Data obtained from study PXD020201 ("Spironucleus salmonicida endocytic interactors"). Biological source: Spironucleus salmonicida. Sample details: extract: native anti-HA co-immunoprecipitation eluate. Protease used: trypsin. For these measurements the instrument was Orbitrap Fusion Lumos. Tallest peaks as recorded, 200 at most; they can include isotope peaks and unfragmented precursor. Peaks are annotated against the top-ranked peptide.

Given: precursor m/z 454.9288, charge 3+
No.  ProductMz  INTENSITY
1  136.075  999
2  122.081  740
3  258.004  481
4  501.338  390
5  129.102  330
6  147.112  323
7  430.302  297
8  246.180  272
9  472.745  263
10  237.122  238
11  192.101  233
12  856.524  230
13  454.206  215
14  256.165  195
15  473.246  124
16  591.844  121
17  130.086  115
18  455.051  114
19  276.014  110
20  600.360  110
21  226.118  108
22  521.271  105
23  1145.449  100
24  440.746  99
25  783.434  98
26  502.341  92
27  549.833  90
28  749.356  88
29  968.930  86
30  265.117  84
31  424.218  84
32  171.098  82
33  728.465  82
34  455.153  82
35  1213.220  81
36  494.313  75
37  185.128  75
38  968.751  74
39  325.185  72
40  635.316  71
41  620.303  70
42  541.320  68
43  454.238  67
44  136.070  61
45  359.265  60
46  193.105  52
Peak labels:
* 136.08 = Y immonium
* 501.34 = y5
* 129.10 = y1-H2O
* 147.11 = y1
* 430.30 = y4
* 246.18 = y2
* 237.12 = a2
* 856.52 = y8
* 256.17 = int(LAA)
* 591.84 = y11-NH3++
* 130.09 = y1-NH3
* 600.36 = y11++
* 502.34 = y5 13C
* 549.83 = y10++
* 749.36 = b6
* 265.12 = b2
* 728.47 = y7
* 185.13 = int(LA)
* 635.32 = b5
* 541.32 = y10-NH3++
* 359.27 = y3
Sequence: YTNKQNLAAIVK
Match confidence: 99%
Mods: none
Chemical formula: C61H103N17O18
Matched intensity: 54%
Backbone bonds with an ion: 10 of 11
Source protein: Serine/threonine-protein phosphatase (SS50377_15419, V6LJK8)
Location: 267-278
Residues whose order the peaks leave open: N3-K4